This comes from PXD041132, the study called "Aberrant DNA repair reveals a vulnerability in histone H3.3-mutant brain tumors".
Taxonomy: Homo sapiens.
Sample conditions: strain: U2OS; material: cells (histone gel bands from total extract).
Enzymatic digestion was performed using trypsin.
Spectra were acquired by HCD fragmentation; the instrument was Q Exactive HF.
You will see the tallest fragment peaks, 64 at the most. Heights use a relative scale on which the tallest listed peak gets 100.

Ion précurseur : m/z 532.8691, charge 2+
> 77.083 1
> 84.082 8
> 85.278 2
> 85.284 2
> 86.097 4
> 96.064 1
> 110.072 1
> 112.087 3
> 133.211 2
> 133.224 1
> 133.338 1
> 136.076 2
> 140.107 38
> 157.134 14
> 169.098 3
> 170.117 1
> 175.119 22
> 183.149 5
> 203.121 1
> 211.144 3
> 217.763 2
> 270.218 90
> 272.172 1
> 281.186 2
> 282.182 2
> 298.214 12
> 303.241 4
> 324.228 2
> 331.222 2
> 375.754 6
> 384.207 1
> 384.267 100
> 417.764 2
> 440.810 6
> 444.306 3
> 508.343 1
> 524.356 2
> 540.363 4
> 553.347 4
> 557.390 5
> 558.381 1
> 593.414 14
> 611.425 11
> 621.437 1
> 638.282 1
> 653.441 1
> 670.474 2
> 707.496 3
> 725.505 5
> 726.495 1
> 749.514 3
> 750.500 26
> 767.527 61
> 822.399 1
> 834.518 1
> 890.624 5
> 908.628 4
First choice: K(prop)IPIIIRR
Assignment confidence: medium, 80%
Runners-up: (prop)-KIPIIIRR [very low, 10%]
Protein: DNA-directed RNA polymerases I, II, and III subunit RPABC2 (POLR2F, P61218); Position in protein: 101-108; Precursor neutral mass: 1063.724 Da
Assigned peaks (first sequence):
imm L/I	86.097
imm R-NH3	112.087
a1	157.134
y1	175.119
internal IP-CO	183.149
internal IP	211.144
a2	270.218
b2-NH3	281.186
b2	298.214
internal IPI	324.228
y2	331.222
y6-NH3^2	375.754
y6^2	384.267
y7^2	440.810
y3	444.306
precursor-NH3^2	524.356
y4-NH3	540.363
y4	557.390
internal PIIIR	593.414
b5	621.437
y5-NH3	653.441
y5	670.474
y6-NH3	750.500
y6	767.527
b7	890.624